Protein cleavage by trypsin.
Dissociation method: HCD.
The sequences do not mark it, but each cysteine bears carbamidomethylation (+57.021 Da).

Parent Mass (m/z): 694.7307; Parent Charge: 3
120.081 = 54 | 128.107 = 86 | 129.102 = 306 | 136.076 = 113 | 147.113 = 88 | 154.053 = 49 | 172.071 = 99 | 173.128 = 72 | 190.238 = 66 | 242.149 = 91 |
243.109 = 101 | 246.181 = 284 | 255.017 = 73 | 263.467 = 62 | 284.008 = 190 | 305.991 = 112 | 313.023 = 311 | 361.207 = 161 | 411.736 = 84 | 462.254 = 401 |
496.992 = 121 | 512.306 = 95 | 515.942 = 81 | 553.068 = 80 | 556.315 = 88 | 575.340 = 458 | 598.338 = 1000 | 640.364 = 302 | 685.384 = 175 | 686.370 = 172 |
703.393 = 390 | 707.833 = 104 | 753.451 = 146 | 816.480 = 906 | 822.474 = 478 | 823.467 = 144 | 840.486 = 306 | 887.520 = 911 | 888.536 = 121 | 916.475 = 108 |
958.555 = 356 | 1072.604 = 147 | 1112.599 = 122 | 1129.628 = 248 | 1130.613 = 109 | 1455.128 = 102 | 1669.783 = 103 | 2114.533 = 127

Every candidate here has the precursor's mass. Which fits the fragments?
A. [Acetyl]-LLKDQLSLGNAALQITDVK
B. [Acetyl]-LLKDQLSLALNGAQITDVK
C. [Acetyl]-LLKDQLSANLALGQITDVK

Option A.

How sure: 99%
Labelled peaks: y_1 at 147.113; y_2 at 246.181; y_3 at 361.207; y_4 at 462.254; y_5 at 575.340; y_6 at 703.393; y_7 at 816.480; y_8 at 887.520; y_9 at 958.555; y_10 at 1072.604; y_11 at 1129.628; b_4 at 512.306; b_5 at 640.364; b_6 at 753.451; b_7 at 840.486; b_11++ at 598.338; y_1-H2O at 129.102; y_6-H2O at 685.384; y_6-NH3 at 686.370; y_11-NH3 at 1112.599; y_11-H2O++ at 556.315; b_7-H2O at 822.474; b_7-H2O++ at 411.736; a_1 at 128.107; int GN at 172.071; int QL at 242.149; int GNA at 243.109